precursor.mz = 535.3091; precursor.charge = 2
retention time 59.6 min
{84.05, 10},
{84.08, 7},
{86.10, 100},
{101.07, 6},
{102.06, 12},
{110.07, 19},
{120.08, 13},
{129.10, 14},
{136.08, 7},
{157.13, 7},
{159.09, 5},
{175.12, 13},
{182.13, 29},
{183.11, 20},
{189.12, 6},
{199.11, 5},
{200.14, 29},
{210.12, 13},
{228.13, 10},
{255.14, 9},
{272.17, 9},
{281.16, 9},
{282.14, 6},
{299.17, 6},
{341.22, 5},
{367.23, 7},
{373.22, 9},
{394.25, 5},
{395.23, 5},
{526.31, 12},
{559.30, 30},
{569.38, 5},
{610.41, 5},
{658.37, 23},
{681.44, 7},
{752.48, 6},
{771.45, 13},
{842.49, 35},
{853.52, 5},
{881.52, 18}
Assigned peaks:
175.12  y(1)
272.17  y(2)
373.22  y(3)
559.30  y(4)
658.37  y(5)
771.45  y(6)
842.49  y(7)
228.13  b(2)
299.17  b(3)
255.14  y(2)-NH3
210.12  b(2)-H2O
281.16  b(3)-H2O
282.14  b(3)-NH3
394.25  b(4)-H2O
395.23  b(4)-NH3
101.07  a(1)
200.14  a(2)
526.31  precursor-H2O(2+)
199.11  int(TP)
84.05  Imm-Q-NH3
86.10  Imm-L/I
159.09  Imm-W
Putative IDs:
  QVALVWTPR (confidence 99%)
PTMs: none
Share of listed intensity explained: 65%
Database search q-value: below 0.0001
Species: Myxococcus xanthus

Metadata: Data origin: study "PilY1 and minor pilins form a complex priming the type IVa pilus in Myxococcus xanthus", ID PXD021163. Derived from Myxococcus xanthus DK 1622. Conditions of this sample: strain: DK1622 derivative. Peptides were produced with trypsin as the protease. Spectrometer: Q Exactive.